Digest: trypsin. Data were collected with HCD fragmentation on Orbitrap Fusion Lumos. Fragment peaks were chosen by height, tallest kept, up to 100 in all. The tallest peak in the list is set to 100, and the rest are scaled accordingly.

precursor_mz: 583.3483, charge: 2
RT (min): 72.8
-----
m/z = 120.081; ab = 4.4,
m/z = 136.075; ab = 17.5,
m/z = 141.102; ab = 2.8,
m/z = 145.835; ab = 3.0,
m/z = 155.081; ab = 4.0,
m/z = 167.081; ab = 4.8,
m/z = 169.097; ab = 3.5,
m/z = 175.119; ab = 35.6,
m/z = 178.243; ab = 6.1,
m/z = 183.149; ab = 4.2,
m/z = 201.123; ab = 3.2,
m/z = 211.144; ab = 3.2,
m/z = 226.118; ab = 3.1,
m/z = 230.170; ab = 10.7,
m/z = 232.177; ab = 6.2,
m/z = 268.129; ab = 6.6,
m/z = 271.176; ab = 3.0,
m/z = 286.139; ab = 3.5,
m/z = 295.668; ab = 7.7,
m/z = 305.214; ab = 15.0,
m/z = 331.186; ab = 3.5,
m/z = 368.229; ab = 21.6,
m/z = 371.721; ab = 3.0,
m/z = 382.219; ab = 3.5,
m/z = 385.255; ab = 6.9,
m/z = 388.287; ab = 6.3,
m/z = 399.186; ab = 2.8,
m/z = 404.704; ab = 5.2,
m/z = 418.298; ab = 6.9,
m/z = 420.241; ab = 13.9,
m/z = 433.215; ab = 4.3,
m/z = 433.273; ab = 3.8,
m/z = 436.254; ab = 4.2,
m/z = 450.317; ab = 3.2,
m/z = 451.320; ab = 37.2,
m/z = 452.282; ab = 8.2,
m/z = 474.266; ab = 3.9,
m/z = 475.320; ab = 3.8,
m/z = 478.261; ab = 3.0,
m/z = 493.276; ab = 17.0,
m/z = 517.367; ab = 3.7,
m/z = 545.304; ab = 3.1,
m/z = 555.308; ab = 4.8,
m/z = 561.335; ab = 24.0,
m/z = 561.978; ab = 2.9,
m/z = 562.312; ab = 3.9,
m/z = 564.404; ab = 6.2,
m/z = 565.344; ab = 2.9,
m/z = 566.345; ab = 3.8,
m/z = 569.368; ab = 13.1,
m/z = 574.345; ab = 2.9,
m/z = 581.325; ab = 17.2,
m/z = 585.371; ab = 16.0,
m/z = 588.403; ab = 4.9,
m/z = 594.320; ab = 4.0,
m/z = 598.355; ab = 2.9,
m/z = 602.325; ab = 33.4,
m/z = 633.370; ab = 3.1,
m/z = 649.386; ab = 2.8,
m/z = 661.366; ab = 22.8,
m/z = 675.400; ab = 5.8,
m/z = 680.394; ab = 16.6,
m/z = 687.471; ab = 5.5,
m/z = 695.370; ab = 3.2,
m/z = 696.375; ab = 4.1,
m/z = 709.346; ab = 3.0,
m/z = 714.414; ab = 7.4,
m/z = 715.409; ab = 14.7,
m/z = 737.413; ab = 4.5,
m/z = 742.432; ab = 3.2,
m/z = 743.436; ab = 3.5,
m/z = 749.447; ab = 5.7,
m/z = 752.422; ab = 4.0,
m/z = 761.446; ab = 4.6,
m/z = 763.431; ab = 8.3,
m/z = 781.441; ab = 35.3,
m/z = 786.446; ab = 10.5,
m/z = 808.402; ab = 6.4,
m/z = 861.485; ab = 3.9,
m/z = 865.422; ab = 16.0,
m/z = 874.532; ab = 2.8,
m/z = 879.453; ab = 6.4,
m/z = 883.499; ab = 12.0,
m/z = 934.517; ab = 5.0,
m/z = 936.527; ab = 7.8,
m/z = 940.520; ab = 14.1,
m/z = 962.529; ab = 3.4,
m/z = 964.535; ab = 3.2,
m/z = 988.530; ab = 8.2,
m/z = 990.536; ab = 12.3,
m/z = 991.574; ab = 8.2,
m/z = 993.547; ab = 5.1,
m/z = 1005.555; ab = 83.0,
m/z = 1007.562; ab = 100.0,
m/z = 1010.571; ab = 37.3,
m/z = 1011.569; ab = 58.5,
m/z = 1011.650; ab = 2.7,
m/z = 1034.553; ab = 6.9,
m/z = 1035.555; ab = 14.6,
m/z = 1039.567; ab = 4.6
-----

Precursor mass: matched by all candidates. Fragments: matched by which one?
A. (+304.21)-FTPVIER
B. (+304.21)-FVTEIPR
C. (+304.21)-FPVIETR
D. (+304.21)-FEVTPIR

Which one? D, (+304.21)-FEVTPIR. Matches among the b and y ions: 5 for A, 6 for B, 4 for C and 9 for D.

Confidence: strong
Interpreted peaks:
mz,ion
120.08,imm(F)
175.12,y1
271.18,y2-NH3
305.21,whole tag
368.23,y3-NH3
385.26,y3
452.28,b1
574.35,parent-H2O 2+
581.33,b2
585.37,y5
680.39,b3
714.41,y6
763.43,b4-H2O
781.44,b4
991.57,b6